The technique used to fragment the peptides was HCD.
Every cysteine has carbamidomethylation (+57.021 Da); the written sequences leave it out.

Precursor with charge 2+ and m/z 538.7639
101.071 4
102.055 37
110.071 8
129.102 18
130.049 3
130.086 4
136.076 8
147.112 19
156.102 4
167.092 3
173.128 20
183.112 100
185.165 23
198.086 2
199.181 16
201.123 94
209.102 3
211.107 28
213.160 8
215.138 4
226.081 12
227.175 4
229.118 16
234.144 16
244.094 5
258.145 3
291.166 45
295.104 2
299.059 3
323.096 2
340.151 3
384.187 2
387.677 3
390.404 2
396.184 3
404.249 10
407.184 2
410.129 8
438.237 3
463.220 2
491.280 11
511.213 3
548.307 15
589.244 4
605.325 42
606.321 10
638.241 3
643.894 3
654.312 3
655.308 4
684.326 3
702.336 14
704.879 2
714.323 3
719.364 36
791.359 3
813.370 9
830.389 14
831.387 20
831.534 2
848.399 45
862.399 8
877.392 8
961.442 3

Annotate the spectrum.
y1 +K 147.11
y2 +S 234.14
y3 +G 291.17
y4 +L 404.25
y5 +S 491.28
y6 +G 548.31
y7 +G 605.33
y8 +N 719.36
b2 +EV 229.12
y1-H2O 129.10
y1-NH3 130.09
y8-NH3 702.34
y9-H2O 830.39
y9-NH3 831.39
b2-H2O 211.11
b3-H2O 340.15
b5-H2O 511.21
a1 102.06
a2 201.12
int EN-H2O 226.08
int EN 244.09
int GSL 258.15

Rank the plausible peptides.
1. EVENGGSLGSK [high, 99%]

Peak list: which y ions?
y1, y2, y3, y4, y5, y6, y7 and y8.

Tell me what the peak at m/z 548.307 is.
That peak, m/z 548.307, is y6: the last 6 residues (GSLGSK), charge 1+.

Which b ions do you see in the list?
b2.